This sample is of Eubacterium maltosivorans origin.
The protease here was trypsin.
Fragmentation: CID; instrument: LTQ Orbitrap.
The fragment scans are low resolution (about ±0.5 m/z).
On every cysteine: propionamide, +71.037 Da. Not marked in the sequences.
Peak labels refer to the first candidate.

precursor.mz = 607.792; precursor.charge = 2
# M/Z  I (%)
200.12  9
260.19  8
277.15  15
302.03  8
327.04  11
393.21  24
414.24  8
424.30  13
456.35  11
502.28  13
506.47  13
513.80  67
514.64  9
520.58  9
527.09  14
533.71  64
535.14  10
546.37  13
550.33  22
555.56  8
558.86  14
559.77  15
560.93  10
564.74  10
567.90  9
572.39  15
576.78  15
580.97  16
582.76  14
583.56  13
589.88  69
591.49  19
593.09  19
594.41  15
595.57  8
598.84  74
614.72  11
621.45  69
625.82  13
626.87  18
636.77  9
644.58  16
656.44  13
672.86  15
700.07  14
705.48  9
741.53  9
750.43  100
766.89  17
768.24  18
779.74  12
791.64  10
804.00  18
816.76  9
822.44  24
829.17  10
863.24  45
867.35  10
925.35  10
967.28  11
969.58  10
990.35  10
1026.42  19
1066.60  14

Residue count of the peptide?
Residues: 10.

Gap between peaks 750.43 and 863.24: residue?
They sit 112.81 apart, and that matches leucine or isoleucine (L/I) (residue mass 113.08).

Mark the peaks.
750.43 y6, 598.84 precursor-H2O^2+, 621.45 y5, 513.80 y8^2+, 863.24 y7, 393.21 y3, 822.44 b7, 1026.42 y8, 594.41 b5, 506.47 y4, 969.58 b8, 302.03 y5-H2O^2+

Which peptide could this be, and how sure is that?
1. STYIEDIM(ox)AR, 0.99

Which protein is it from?
Enolase (eno, A0A4P9C965), residues 2 to 11.

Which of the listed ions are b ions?
b5, b7 and b8.